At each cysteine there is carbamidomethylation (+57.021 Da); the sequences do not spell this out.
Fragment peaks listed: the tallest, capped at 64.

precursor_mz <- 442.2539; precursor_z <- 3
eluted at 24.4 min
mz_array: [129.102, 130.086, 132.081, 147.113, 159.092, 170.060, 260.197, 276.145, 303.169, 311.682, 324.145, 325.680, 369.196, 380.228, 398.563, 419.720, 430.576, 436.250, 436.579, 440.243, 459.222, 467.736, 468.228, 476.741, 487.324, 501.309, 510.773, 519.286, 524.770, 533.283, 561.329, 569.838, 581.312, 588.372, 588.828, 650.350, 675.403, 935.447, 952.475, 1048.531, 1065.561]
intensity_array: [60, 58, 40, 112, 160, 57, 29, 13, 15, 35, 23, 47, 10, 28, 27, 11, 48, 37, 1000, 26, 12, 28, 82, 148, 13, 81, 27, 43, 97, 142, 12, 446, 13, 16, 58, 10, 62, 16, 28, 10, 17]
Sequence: WHRAVSTNLLK
Confidence in the match: almost certain, 99%
Alternatives: nothing close
Precursor error: -1.0 ppm
Share of listed intensity explained: 88%
Bond coverage: 9 of 10
Measured neutral mass: 1323.740 Da
Annotation:
129.102 → y1-H2O
130.086 → y1-NH3
147.113 → y1
159.092 → imm. W
260.197 → y2
276.145 → b4++
324.145 → b2
325.680 → b5++
369.196 → b6++
380.228 → y10+++
419.720 → b7++
436.250 → p-H2O+++
436.579 → p-NH3+++
467.736 → b8-H2O++
468.228 → b8-NH3++
476.741 → b8++
487.324 → y4
501.309 → y9++
524.770 → b9-NH3++
533.283 → b9++
561.329 → y10-NH3++
569.838 → y10++
581.312 → b10-NH3++
588.372 → y5
650.350 → b5
675.403 → y6
935.447 → b8-NH3
952.475 → b8
1048.531 → b9-NH3
1065.561 → b9

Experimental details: Fragmented by HCD. The peptides are synthetic standards.